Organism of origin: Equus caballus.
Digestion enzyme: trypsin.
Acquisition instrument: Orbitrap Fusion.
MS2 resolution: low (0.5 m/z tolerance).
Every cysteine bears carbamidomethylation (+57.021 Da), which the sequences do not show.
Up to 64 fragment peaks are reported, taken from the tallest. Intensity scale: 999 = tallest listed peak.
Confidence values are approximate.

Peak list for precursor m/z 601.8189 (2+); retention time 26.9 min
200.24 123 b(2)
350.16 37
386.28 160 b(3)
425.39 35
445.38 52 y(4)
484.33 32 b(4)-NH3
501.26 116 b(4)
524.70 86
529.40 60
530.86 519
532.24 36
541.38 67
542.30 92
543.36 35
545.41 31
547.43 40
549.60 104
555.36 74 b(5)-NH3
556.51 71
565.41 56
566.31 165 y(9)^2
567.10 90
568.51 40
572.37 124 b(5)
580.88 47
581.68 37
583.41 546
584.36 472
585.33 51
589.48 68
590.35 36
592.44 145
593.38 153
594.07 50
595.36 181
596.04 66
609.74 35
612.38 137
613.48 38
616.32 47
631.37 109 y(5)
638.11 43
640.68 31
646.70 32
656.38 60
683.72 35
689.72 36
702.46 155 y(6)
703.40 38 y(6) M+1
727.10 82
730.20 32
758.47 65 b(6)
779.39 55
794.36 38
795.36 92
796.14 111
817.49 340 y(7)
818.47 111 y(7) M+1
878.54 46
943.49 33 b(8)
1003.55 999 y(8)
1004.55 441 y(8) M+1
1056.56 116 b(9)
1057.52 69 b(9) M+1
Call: AKWDAWNALK, probability 99%
Modified residues: none
Formula: C57H83N15O14
Calculated mass: 1201.6244 Da
Precursor mass error: -1.0 ppm
Share of listed intensity explained: 44%
Backbone bonds with an ion: 8 of 9
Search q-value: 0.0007
Protein: Acyl-CoA-binding protein (DBI, A0A5F5PJZ0)
Residues: 115-124
Order not fixed by the main ion series: N7-A8